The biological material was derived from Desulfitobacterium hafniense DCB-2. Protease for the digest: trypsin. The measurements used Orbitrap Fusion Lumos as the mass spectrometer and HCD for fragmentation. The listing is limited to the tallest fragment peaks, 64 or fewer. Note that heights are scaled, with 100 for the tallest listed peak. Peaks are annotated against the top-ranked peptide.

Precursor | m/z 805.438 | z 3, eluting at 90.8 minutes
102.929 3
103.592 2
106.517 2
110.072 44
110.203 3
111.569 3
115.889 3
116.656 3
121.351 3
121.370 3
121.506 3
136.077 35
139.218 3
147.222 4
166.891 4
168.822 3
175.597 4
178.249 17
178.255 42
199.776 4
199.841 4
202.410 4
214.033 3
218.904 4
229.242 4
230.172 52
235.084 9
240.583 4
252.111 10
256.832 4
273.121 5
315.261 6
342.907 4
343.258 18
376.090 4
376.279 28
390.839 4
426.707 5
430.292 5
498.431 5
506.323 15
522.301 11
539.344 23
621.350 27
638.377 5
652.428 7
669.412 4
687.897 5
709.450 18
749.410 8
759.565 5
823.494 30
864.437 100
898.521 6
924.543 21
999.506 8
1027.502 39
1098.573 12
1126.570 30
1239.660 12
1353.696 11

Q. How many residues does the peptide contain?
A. 16 residues long.

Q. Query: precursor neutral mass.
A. By the relation M = (m/z − 1.00728) × 3, M is 2413.292 Da.

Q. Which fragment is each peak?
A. 110.072 [H immonium] | 136.077 [Y immonium] | 230.172 [whole tag] | 252.111 [int NH] | 273.121 [int TNG] | 315.261 [a(1)+] | 343.258 [b(1)+] | 376.279 [y(1)+] | 506.323 [b(2)+] | 522.301 [y(7)-H2O++] | 539.344 [y(2)+] | 621.350 [b(3)+] | 652.428 [y(3)+] | 709.450 [y(4)+] | 749.410 [b(4)+] | 823.494 [y(5)+] | 864.437 [b(5)+] | 924.543 [y(6)+] | 999.506 [a(6)+] | 1027.502 [b(6)+] | 1098.573 [a(7)+] | 1126.570 [b(7)+] | 1239.660 [b(8)+] | 1353.696 [b(9)+]

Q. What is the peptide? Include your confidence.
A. [+229.1629]-LYDQDYVLNHTNGLYK[+229.1629]
Est. probability: 0.99

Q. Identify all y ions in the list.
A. y1, y2, y3, y4, y5 and y6.

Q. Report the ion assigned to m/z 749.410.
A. At m/z 749.410 the ion is b(4)+, which denotes the first 4 residues (LYDQ), charge 1+.

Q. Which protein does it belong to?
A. Formate dehydrogenase, alpha subunit (Dhaf_4271, B8FUK6), residues 290 to 305.

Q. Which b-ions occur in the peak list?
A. b1, b2, b3, b4, b5, b6, b7, b8 and b9.